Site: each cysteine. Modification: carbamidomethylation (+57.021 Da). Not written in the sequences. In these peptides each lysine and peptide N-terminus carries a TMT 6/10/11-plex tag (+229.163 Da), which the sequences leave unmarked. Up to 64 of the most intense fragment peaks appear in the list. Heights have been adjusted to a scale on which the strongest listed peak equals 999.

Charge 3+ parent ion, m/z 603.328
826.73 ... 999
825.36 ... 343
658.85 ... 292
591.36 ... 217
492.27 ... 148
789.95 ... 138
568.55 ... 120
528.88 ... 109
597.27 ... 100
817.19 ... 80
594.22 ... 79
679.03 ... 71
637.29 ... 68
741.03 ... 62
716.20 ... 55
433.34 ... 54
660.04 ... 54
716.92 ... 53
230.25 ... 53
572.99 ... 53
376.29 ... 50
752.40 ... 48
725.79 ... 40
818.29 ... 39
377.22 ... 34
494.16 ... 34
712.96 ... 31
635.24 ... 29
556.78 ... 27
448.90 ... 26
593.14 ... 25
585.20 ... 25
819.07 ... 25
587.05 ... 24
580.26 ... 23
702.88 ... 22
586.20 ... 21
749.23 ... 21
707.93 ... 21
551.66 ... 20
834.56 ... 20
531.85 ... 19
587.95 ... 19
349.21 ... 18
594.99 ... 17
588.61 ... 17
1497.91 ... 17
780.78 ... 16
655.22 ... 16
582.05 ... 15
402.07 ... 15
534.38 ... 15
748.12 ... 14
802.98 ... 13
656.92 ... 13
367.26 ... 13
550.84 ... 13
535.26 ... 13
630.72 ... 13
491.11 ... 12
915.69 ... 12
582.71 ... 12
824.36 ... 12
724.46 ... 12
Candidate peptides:
#1 FDMECYKK [confident, 99%]
Mods: only the fixed ones; Theoretical neutral mass: 1806.9617 Da; Share of listed intensity explained: 19%; Bond coverage: 4 of 7; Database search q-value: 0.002; Source protein: Cytochrome P450 3A11 (Cyp3a11, Q64459); Residues: 60-67; Species: Mus musculus; Measured neutral mass: 1806.962 Da; Order not shown by the fragments: F1-D2, M3-E4, Y6-K7
What each peak is: y1 = 376.29, y3 2+ = 448.90, y4 2+ = 528.88, y6 2+ = 658.85, b2 = 492.27, b4 = 752.40, parent-H2O 3+ = 597.27

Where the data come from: Sample origin: Mus musculus. Experimental condition: material: liver; strain: Collaborative Cross inbred strains (mixed); mixed: 10 Collaborative Cross mice of both sexes plus pooled reference channel. enzyme=trypsin. The instrument was Orbitrap Fusion Lumos, and the fragmentation method was CID. Fragments were measured at unit resolution, so match them within 0.5 m/z.